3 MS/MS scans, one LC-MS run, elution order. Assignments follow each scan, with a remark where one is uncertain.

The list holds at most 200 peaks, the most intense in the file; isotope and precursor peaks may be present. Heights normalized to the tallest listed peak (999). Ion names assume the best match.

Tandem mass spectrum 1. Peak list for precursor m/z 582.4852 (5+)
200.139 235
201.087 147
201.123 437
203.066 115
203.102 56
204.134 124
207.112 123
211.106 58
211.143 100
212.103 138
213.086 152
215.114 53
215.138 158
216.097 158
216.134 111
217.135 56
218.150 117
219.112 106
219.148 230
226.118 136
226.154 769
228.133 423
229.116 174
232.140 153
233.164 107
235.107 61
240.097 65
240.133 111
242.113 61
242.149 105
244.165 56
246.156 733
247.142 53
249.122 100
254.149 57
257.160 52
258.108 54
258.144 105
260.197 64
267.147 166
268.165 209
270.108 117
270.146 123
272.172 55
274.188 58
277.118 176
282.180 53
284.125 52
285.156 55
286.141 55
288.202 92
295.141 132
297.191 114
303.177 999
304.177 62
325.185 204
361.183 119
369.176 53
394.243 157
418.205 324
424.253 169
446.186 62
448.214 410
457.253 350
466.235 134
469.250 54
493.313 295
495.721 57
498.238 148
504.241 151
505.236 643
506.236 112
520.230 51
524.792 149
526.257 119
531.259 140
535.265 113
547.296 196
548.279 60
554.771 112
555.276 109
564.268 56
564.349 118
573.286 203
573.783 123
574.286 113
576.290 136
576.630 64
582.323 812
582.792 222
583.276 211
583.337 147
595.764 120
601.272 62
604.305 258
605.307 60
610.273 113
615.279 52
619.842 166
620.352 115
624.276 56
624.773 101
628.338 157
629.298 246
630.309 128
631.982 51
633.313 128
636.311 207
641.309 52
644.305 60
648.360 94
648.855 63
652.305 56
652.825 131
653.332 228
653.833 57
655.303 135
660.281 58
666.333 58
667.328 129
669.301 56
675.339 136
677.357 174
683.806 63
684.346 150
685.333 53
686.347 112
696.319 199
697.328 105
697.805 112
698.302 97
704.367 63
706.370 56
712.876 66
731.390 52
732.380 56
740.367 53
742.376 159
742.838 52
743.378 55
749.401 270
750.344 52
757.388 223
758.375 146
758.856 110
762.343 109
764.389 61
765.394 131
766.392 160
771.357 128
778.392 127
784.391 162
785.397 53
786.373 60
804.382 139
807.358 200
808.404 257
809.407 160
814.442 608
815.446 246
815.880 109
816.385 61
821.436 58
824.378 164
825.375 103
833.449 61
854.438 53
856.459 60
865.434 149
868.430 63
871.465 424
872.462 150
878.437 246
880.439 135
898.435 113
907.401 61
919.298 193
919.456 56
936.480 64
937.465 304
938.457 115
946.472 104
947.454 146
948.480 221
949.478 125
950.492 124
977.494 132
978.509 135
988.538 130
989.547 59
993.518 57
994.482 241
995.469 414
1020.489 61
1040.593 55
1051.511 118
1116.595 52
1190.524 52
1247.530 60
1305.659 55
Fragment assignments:
246.156	y2
418.205	y3
505.236	y4
604.305	y5
871.465	y8
619.842	y12++
648.360	y13++
712.876	y14++
898.435	y25+++
216.134	b2
446.186	b4
675.339	b6
804.382	b7
495.721	b9++
1190.524	b11
595.764	b11++
669.301	b12++
742.838	b13++
807.358	b14++
686.347	y6-NH3
757.388	y7-NH3
854.438	y8-NH3
704.367	y14-NH3++
786.373	b7-H2O
660.281	b12-H2O++
506.236	y4 iso1
605.307	y5 iso1
648.855	y13++ iso1
872.462	y8 iso1
Top hit: SKDDTKEGEEAFFEGAAPKPAVVSD(cam)AR
Chance of being right: 35%
Competing matches: nothing close

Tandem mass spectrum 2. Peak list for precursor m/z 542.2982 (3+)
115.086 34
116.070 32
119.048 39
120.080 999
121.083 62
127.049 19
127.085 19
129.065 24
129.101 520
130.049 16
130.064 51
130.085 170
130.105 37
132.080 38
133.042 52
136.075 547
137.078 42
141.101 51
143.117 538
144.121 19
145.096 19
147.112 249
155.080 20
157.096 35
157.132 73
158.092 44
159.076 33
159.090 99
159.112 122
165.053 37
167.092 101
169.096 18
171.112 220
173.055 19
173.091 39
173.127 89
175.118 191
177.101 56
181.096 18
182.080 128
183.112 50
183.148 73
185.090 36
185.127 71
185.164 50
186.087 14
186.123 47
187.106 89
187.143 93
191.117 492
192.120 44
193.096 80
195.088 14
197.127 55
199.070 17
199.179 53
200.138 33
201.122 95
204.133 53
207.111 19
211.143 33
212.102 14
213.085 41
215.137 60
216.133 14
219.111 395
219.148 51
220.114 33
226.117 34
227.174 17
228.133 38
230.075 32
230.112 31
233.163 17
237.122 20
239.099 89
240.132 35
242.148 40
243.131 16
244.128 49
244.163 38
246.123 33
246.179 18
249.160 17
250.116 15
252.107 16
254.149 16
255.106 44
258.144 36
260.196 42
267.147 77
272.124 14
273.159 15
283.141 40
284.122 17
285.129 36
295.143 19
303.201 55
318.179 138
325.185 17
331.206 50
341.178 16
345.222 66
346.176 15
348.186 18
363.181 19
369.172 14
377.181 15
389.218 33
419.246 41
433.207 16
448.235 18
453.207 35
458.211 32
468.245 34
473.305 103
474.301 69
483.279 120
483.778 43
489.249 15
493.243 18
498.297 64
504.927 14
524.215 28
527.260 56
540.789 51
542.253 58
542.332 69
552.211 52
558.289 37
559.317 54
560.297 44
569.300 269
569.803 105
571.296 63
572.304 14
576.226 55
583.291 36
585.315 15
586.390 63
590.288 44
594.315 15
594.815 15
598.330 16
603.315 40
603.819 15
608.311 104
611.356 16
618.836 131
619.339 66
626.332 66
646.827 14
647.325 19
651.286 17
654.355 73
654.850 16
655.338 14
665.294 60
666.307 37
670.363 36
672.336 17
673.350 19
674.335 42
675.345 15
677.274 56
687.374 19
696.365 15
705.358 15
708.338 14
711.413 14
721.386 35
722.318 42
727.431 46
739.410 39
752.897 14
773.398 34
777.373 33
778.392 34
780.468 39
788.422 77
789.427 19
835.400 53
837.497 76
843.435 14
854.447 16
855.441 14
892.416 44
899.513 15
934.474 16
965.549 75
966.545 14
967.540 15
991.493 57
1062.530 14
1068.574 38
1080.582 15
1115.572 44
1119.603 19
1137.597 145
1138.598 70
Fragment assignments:
147.112	y1
246.179	y2
303.201	y3
473.305	y5
586.390	y6
780.468	y7
837.497	y8
419.246	y8++
965.549	y10
483.279	y10++
1080.582	y11
1137.597	y12
569.300	y12++
618.836	y13++
654.355	y14++
219.111	b2
318.179	b3
389.218	b4
129.101	y1-H2O
130.085	y1-NH3
560.297	y12-H2O++
191.117	a2
186.087	GAG internal
228.133	AVG internal
230.075	GDG internal
272.124	VGD internal
120.080	immonium F
121.083	immonium F iso1
192.120	a2 iso1
220.114	b2 iso1
483.778	y10++ iso1
569.803	y12++ iso1
619.339	y13++ iso1
966.545	y10 iso1
967.540	y10 iso2
1138.598	y12 iso1
Top hit: AFVAVGDGAGH(cam)IGLGVK
Chance of being right: 85%
Competing matches: nothing close
Modifications: carbamidomethylation on H11; Monoisotopic mass: 1623.8733 Da

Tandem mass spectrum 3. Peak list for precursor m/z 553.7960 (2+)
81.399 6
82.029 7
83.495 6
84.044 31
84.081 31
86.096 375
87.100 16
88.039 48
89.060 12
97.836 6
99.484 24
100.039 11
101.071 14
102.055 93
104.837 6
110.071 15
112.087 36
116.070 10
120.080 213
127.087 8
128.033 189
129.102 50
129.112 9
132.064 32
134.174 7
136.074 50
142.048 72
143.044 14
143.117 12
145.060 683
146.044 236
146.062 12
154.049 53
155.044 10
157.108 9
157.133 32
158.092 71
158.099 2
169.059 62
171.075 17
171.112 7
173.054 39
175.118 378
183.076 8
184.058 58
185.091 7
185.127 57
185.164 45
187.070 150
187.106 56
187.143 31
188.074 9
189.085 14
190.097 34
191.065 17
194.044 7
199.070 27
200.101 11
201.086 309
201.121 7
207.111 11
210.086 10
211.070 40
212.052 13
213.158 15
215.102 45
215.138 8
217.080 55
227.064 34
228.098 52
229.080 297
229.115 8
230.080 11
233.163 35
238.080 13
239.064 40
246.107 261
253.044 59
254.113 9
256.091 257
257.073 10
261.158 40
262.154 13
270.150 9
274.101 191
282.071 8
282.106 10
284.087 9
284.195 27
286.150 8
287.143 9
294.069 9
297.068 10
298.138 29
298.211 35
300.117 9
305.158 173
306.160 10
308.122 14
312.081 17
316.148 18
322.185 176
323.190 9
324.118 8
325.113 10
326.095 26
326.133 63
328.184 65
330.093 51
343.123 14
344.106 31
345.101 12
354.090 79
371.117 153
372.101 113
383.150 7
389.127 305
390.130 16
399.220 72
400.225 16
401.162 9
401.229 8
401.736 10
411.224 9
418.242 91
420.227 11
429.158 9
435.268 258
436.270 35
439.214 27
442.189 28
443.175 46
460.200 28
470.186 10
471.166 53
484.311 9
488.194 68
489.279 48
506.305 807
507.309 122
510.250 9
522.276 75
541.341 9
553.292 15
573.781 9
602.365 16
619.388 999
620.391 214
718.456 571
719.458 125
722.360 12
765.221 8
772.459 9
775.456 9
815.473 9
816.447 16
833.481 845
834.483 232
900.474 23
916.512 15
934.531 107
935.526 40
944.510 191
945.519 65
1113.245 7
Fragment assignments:
175.118	y1
322.185	y2
435.268	y3
506.305	y4
619.388	y5
718.456	y6
833.481	y7
934.531	y8
173.054	b1
274.101	b2
389.127	b3
488.194	b4
157.108	y1-H2O
158.092	y1-NH3
305.158	y2-NH3
418.242	y3-NH3
489.279	y4-NH3
602.365	y5-NH3
815.473	y7-H2O
916.512	y8-H2O
256.091	b2-H2O
371.117	b3-H2O
470.186	b4-H2O
145.060	a1
246.107	a2
460.200	a4
157.133	LA-CO internal
185.127	LA internal
185.164	VL-CO internal
187.106	DV-CO internal
189.085	TD-CO internal
199.070	TD-H2O internal
213.158	VL internal
215.102	DV internal
217.080	TD internal
233.163	LF-CO internal
261.158	LF internal
284.195	VLA internal
298.138	TDV-H2O internal
298.211	LAL internal
316.148	TDV internal
328.184	DVL internal
399.220	DVLA internal
86.096	immonium L/I
88.039	immonium D
112.087	immonium R-NH3
120.080	immonium F
129.112	immonium R
87.100	immonium L/I iso1
146.062	a1 iso1
306.160	y2-NH3 iso1
323.190	y2 iso1
390.130	b3 iso1
400.225	DVLA internal iso1
401.229	DVLA internal iso2
436.270	y3 iso1
507.309	y4 iso1
620.391	y5 iso1
719.458	y6 iso1
834.483	y7 iso1
935.526	y8 iso1
Top hit: (cam)-DTDVLALFR
Chance of being right: 60%
Competing matches: D(cam)TDVLALFR (prob. 30%)

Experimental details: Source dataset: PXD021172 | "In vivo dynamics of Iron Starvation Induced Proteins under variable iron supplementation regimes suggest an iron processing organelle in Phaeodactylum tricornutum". Sampled organism(s): Phaeodactylum tricornutum. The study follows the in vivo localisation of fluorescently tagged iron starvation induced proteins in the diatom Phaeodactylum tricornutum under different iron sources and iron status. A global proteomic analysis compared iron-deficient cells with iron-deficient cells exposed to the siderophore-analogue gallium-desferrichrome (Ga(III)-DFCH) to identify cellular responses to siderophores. Sample conditions: material: cells. Peptides were produced with trypsin as the protease. Acquisition was done on Q Exactive Plus.